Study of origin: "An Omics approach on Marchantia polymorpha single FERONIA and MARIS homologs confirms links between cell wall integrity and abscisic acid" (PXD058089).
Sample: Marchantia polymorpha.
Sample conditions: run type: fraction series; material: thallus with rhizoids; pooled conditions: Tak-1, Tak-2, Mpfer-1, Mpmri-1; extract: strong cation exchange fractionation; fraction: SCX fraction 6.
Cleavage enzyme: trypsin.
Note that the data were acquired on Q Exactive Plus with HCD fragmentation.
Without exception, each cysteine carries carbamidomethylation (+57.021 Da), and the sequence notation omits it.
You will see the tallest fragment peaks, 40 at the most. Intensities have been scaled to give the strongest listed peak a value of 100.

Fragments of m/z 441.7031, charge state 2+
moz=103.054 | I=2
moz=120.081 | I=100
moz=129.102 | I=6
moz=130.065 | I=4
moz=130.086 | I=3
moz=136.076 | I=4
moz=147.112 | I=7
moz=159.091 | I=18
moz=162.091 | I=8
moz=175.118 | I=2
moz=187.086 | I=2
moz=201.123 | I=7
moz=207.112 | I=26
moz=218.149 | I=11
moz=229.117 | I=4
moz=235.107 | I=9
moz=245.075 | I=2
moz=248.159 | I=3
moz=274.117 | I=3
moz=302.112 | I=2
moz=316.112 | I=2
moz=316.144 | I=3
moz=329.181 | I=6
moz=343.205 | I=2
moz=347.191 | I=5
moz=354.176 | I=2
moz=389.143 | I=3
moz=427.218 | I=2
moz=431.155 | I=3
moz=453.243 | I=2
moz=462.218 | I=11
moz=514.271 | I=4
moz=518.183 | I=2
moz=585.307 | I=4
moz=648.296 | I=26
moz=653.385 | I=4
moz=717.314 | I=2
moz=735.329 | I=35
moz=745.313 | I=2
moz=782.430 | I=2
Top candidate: FSWDEAK
Confidence in the match: 99%
Competing matches: none
PTMs: none | Elemental formula: C41H55N9O13 | Calculated mass: 881.3919 Da | Precursor mass error: -0.3 ppm | Backbone bonds with an ion: 6 of 6 | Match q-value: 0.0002 | Observed mass: 881.392 Da | Residues whose order the peaks leave open: none
Peak assignments:
147.112 y1
218.149 y2
347.191 y3
462.218 y4
648.296 y5
735.329 y6
235.107 b2
129.102 y1-H2O
130.086 y1-NH3
201.123 y2-NH3
329.181 y3-H2O
717.314 y6-H2O
207.112 a2
245.075 internal DE
274.117 internal SW
302.112 internal WD
316.112 internal DEA
389.143 internal SWD
431.155 internal WDE
518.183 internal SWDE
120.081 Imm-F
159.091 Imm-W